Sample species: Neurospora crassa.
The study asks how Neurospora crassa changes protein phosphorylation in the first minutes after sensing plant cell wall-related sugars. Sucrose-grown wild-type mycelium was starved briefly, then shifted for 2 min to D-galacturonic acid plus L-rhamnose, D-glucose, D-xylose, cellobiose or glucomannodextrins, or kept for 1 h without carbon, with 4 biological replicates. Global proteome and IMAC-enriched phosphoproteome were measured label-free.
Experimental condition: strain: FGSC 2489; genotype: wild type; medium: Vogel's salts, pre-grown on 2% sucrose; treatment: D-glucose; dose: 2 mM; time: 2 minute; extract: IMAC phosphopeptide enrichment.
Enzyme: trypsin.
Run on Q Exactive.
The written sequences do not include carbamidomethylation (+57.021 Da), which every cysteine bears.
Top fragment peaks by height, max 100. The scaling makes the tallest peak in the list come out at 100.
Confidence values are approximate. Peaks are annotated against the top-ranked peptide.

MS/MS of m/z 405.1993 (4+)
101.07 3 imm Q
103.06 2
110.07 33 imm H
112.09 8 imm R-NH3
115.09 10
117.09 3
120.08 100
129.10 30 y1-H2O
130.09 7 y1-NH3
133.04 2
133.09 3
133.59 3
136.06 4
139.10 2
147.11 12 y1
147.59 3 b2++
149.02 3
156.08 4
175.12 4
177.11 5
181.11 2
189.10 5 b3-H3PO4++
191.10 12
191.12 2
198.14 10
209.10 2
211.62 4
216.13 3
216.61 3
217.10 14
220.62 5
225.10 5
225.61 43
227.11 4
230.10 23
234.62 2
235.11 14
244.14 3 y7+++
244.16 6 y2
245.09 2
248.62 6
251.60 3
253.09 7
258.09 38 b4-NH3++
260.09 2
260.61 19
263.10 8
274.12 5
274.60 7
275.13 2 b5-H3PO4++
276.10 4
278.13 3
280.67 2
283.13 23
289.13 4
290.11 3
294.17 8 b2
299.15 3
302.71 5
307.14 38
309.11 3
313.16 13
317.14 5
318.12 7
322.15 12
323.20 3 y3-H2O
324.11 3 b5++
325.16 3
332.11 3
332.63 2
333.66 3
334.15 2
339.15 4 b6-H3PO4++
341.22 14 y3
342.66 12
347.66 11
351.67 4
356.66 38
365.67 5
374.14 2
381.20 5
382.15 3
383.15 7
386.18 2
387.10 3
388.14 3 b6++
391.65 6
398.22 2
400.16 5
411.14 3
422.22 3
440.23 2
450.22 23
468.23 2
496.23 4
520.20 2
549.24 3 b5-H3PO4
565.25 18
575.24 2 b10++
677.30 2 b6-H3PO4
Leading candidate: RHT[Phospho]GDQLSSSKPPK
P(correct): 95%
Also possible: none
PTMs: phosphorylation on T3
Calculated monoisotopic mass: 1616.7672 Da
Error: +0.6 ppm
Cleavages seen: 8 of 13
Taxon: Neurospora crassa
Precursor neutral mass: 1616.768 Da